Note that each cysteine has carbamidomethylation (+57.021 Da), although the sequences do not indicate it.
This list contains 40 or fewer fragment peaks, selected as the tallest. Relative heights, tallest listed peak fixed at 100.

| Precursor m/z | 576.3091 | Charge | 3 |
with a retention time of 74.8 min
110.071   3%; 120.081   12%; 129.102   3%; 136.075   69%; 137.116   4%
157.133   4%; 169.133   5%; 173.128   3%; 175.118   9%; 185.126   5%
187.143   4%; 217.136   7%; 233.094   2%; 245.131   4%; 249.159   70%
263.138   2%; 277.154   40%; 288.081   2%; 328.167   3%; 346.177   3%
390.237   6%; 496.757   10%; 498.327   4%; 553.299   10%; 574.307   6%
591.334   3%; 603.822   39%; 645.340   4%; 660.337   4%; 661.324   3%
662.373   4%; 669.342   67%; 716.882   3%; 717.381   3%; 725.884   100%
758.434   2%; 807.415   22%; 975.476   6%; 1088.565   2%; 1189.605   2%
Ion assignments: 175.118 [y1+ +R], 591.334 [y4+ +PYR], 662.373 [y5+ +A], 496.757 [y8++ +GCL], 553.299 [y9++ +L], 603.822 [y10++ +T], 669.342 [y11++ +M], 725.884 [y12++ +I], 807.415 [y13++ +Y], 277.154 [b2+ +LY], 390.237 [b3+ +I], 574.307 [y4-NH3+], 645.340 [y5-NH3+], 758.434 [y6-NH3+], 975.476 [y8-NH3+], 1088.565 [y9-NH3+], 1189.605 [y10-NH3+], 660.337 [y11-H2O++], 716.882 [y12-H2O++], 249.159 [a2+], 157.133 [internal LA-CO], 185.126 [internal LA], 217.136 [internal IM-CO], 233.094 [internal MT], 245.131 [internal IM], 328.167 [internal IMT-H2O], 346.177 [internal IMT], 136.075 [imm Y], 717.381 [y12-H2O++ M+1]
Ranking:
- LYIMTLGCLAPYRR (99%)
Modified residues: only the fixed ones; Explained intensity: 92%; Stretches of unproven order: G7-L9, P11-R13

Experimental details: The sample comes from Homo sapiens. Recorded for this sample: extract: whole proteome; method: triplex SILAC (light/medium/heavy), basic reversed-phase fractionation, Q Exactive; silac mix: light lenalidomide 1 uM, medium lenalidomide 10 uM, heavy DMSO; fraction: 12. The proteins had been digested by trypsin. These are HCD spectra.